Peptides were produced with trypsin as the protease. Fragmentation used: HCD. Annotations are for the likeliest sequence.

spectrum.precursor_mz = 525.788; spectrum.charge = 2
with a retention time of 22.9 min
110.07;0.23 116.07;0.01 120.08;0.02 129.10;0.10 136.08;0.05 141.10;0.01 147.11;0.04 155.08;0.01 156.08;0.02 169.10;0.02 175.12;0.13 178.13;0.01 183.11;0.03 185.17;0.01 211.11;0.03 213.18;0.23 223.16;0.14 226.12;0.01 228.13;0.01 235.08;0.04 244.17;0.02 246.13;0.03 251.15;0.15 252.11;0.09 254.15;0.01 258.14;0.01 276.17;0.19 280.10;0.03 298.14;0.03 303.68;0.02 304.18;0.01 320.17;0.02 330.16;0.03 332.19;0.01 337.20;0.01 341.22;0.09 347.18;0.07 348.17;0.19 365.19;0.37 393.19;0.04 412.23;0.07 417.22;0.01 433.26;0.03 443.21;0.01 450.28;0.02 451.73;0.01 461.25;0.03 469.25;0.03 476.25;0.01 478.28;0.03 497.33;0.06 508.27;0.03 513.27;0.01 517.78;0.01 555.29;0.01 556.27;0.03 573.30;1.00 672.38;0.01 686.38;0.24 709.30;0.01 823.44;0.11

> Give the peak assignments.
imm(H) at 110.07, PA-CO internal at 141.10, PA internal at 169.10, y1 at 175.12, b2-NH3 at 211.11, HL-CO internal at 223.16, b2 at 228.13, HL internal at 251.15, NH internal at 252.11, y2 at 276.17, PAE internal at 298.14, a3 at 337.20, b3-H2O at 347.18, b3-NH3 at 348.17, b3 at 365.19, y7(2+) at 412.23, a4 at 450.28, b4-NH3 at 461.25, y8(2+) at 469.25, y4 at 476.25, b4 at 478.28, y5-H2O at 555.29, y5-NH3 at 556.27, y5 at 573.30, y6 at 686.38, y7 at 823.44

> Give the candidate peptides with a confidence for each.
INHLPAETR, probability 99%

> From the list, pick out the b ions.
b2, b3 and b4.

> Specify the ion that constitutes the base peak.
It is y5 at m/z 573.30: the last 5 residues (PAETR), charge 1+.